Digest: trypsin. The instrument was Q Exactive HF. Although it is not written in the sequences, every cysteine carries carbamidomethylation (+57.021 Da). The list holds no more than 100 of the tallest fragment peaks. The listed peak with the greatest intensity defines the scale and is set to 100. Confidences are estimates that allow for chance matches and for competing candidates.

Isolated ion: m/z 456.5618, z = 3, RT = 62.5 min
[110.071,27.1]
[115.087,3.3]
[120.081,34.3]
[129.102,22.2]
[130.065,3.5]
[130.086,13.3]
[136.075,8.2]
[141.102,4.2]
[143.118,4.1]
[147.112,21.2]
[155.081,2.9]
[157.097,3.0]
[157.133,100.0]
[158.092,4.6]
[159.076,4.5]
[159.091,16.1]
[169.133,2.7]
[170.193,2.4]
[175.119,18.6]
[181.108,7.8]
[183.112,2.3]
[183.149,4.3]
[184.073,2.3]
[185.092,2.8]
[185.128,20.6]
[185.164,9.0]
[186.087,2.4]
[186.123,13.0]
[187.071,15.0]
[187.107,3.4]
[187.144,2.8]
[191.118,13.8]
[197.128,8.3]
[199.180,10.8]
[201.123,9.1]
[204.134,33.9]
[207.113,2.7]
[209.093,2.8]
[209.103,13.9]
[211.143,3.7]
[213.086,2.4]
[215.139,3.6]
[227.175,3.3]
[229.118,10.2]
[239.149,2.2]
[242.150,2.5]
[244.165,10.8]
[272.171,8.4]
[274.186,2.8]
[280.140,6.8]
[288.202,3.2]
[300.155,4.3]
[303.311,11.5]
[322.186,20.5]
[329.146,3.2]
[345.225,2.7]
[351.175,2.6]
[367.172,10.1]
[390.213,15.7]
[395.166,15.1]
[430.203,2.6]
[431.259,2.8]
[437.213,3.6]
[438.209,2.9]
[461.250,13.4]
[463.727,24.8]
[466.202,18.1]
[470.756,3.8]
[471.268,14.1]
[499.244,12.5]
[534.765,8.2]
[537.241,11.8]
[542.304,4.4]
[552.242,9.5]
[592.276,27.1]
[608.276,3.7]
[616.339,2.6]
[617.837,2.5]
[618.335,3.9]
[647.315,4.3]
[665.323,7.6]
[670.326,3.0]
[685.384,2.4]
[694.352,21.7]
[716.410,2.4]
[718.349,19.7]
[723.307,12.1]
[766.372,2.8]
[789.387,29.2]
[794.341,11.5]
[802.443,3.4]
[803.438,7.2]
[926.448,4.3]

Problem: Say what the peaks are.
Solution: 110.071 -> Imm-H | 129.102 -> y1-H2O+ | 130.086 -> y1-NH3+ | 147.112 -> y1+ | 157.133 -> a2+ | 159.076 -> internal DA-CO | 159.091 -> Imm-W | 181.108 -> internal AH-CO | 185.128 -> b2+ | 186.123 -> y2-H2O+ | 187.071 -> internal DA | 187.107 -> y2-NH3+ | 201.123 -> internal LD-CO | 204.134 -> y2+ | 209.103 -> internal AH | 229.118 -> internal LD | 280.140 -> internal AAH | 300.155 -> b3+ | 329.146 -> internal AAAD | 351.175 -> internal AAHA | 390.213 -> y3+ | 395.166 -> internal DAAH | 461.250 -> y4+ | 463.727 -> y9++ | 499.244 -> y10++ | 534.765 -> y11++ | 592.276 -> y12++ | 647.315 -> y6+ | 718.349 -> y7+ | 789.387 -> y8+ | 926.448 -> y9+

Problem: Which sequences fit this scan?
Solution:
  ALDAAHAAADAWGK (99%)

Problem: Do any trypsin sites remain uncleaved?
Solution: It has none.